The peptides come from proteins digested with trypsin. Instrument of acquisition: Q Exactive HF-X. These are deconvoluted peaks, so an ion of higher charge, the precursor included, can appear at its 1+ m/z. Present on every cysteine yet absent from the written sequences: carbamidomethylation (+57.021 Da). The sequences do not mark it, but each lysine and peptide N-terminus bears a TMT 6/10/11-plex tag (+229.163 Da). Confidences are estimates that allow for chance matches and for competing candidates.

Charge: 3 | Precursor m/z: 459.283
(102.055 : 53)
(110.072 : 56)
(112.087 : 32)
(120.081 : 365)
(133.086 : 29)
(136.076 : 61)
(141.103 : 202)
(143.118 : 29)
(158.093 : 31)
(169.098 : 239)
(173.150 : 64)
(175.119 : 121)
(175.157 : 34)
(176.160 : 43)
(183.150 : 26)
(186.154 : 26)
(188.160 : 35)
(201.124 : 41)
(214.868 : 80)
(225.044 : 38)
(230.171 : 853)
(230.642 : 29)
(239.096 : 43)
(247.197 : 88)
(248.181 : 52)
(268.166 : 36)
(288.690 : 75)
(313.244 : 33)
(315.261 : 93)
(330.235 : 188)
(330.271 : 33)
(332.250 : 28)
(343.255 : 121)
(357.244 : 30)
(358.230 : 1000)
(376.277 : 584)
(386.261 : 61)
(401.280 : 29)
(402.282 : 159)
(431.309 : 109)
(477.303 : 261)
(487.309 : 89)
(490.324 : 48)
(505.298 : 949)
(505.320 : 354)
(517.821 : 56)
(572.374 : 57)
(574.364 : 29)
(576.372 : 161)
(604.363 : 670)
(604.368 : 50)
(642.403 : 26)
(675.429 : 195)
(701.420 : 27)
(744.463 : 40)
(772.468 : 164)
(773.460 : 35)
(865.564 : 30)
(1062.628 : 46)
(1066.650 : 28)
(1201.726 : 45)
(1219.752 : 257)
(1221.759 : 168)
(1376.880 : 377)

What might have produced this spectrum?
QFVPAVEK
Chance of being right: 99%

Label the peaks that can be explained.
102.055 = E immonium, 120.081 = F immonium, 141.103 = PA-CO internal, 169.098 = PA internal, 230.171 = intact tag, 268.166 = VPA internal, 330.235 = a1, 358.230 = b1, 376.277 = y1, 477.303 = a2, 487.309 = y2-H2O, 505.298 = b2, 505.320 = y2, 576.372 = a3, 604.368 = b3, 675.429 = y4, 701.420 = b4

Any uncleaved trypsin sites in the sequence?
No missed cleavages.